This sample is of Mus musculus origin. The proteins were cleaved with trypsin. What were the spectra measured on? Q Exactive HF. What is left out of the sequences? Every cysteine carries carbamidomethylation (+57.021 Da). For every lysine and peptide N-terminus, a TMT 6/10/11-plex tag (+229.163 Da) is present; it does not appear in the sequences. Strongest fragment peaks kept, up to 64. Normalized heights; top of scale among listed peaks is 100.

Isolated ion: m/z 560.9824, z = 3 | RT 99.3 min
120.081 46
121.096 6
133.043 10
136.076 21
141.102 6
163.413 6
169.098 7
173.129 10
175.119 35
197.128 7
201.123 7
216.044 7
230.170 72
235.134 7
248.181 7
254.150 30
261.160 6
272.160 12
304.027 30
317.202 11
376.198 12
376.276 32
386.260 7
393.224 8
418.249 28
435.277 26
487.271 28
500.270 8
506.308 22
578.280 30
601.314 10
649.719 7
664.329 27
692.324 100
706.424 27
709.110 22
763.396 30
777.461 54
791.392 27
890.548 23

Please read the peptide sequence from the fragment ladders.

The neutral mass is 1679.925 Da for the 3+ precursor at m/z 560.9824.

y series, C-terminal residue first, counted from water plus a proton (19.018):
y1 175.119: +156.101 = R
y3 393.224: +218.105 = possibly A + F (order not shown)
y4 506.308: +113.084 = L/I
y6 706.424: +200.116 = possibly L/I + S, or T + V (order not shown)
y7 777.461: +71.037 = A
y8 890.548: +113.087 = L/I
What remains between the final y ion and the whole peptide (MH+)? 790.38 = an unread stretch

b ladder as read from the N-terminus, with a proton (1.007) as the base:
b1 317.202: +316.195 = S with the terminal +229.16
b2 418.249: +101.047 = T
b3 578.280: +160.031 = C(+57.02)
b4 692.324: +114.044 = N
b5 791.392: +99.068 = V

From these steps alone: STCNVLA<200.116>L<218.105>R. L = Leu or Ile.

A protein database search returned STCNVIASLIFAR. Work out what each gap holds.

Gap 200.116 -> SL (200.116)
Gap 218.105 -> FA (218.106)
Whole peptide: calculated 1679.923 Da, measured 1679.925.

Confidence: 0.99
Marked peaks:
692.324 → b4
230.170 → whole tag
777.461 → y7
120.081 → immonium F
175.119 → y1
578.280 → b3
763.396 → a5
254.150 → int IAS-H2O
418.249 → b2
791.392 → b5
706.424 → y6
664.329 → a4
890.548 → y8
506.308 → y4
272.160 → int IAS
376.198 → y3-NH3
317.202 → b1
173.129 → int SL-CO
133.043 → immonium C(cam)
393.224 → y3
201.123 → int SL
261.160 → int IF